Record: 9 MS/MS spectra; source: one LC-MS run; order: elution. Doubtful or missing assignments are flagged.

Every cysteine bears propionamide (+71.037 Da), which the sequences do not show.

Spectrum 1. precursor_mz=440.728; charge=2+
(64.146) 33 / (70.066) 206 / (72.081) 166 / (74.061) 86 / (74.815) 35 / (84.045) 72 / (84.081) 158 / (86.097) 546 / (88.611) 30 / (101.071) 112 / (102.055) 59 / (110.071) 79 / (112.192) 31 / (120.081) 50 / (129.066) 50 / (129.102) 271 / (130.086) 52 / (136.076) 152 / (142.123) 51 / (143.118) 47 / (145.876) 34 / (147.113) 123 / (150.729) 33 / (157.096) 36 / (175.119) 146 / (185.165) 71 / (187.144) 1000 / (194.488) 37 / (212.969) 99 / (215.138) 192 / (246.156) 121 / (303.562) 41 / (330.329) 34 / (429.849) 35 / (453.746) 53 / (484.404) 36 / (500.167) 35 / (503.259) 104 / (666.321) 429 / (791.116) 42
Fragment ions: nothing assigned
Putative IDs: not identified

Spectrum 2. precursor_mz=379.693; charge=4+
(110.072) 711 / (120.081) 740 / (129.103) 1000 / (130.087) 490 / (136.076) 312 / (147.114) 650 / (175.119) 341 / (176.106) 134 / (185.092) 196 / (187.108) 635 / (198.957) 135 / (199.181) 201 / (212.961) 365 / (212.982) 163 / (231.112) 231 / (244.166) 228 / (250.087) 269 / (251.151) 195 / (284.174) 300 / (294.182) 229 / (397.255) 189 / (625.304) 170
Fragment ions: nothing assigned
Putative IDs: no reliable match

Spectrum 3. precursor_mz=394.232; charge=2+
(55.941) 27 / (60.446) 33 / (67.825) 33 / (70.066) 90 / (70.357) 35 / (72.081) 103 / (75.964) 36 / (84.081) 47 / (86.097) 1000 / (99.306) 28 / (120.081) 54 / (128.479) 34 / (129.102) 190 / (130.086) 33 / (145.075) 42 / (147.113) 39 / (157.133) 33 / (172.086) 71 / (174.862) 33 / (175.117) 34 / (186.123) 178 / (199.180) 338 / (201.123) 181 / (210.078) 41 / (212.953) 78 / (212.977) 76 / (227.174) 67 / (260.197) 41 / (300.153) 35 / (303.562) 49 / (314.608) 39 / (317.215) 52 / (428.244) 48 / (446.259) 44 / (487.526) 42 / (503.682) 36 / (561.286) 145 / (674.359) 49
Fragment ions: y1 +K = 147.11, y2 +I = 260.20, y3 +G = 317.22, y4 +E = 446.26, y6 +VE = 674.36, y1-H2O = 129.10, y1-NH3 = 130.09, y4-H2O = 428.24, EGI internal = 300.15, imm. V = 72.08, imm. K-NH3 = 84.08, imm. L/I = 86.10
Putative IDs:
- IVEEGIK, 75%
- LLDEGKL, 10%
More than one sequence is compatible with the scan.

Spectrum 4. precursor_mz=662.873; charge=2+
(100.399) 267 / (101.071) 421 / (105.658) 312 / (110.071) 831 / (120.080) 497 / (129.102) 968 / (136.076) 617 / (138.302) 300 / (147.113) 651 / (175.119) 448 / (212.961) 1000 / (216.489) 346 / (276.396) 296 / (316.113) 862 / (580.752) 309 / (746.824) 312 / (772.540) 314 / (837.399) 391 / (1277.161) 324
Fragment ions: nothing assigned
Putative IDs: unidentified

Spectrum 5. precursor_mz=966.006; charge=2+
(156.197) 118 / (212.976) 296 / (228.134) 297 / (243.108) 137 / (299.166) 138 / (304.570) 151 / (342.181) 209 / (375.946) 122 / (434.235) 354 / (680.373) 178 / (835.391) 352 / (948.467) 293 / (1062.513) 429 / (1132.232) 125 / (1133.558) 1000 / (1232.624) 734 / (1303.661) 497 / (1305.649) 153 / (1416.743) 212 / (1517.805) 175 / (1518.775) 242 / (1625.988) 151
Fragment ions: nothing assigned
Putative IDs: none found

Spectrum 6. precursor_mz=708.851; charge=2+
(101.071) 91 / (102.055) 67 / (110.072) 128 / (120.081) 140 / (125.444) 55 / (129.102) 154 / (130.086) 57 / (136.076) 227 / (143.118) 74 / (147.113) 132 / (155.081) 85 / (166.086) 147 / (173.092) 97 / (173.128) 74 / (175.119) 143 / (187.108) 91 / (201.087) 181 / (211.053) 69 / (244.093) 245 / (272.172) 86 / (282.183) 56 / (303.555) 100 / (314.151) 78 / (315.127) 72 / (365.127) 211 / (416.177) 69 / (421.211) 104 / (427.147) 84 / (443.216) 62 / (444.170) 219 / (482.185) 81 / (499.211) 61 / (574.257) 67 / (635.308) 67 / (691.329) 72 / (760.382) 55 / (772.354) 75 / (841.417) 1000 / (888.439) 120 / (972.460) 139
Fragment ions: nothing assigned
Putative IDs: no confident match

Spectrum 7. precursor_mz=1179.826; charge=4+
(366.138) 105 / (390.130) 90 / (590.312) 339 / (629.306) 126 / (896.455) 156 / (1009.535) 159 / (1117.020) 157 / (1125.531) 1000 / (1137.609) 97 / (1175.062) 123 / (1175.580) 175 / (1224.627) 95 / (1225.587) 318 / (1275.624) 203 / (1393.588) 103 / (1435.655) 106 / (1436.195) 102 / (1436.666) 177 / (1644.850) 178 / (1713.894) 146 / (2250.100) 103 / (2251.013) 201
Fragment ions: nothing assigned
Putative IDs: not identified

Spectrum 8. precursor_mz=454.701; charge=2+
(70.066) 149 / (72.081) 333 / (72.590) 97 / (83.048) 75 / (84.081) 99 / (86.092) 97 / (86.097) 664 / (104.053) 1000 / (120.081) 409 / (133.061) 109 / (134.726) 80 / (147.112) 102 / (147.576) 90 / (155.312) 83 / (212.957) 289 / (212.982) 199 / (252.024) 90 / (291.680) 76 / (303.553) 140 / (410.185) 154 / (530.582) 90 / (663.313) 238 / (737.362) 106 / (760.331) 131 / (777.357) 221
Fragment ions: nothing assigned
Putative IDs: no peptide assigned

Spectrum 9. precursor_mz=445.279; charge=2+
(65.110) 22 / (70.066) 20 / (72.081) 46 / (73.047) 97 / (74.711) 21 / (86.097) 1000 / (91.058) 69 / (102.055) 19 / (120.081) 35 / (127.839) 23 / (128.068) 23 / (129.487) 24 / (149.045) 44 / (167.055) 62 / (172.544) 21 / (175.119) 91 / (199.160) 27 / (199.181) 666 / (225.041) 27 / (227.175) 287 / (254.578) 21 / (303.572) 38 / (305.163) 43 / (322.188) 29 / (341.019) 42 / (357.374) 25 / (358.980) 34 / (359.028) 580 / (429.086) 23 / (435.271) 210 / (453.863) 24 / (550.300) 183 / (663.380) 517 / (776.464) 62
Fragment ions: y1 +R = 175.12, y2 +F = 322.19, y3 +L = 435.27, y4 +D = 550.30, y5 +L = 663.38, y6 +L = 776.46, b2 +LL = 227.18, y2-NH3 = 305.16, a2 = 199.18, imm. L/I = 86.10, imm. F = 120.08
Putative IDs:
- LLLDLFR, 98%
Modified residues: none
Monoisotopic mass: 888.5433 Da
Source protein: Spermatogenesis-defective protein 39 homolog (VIPAS39, A5D796)
Position in protein: 227-233

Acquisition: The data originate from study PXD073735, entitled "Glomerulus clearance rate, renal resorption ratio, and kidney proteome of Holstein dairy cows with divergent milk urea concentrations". Derived from Bos taurus. Sample conditions: strain: German Holstein; material: kidney cortex and medulla; medium: total mixed ration, 15% crude protein. The proteins were cleaved with trypsin. The instrument used was Q Exactive HF.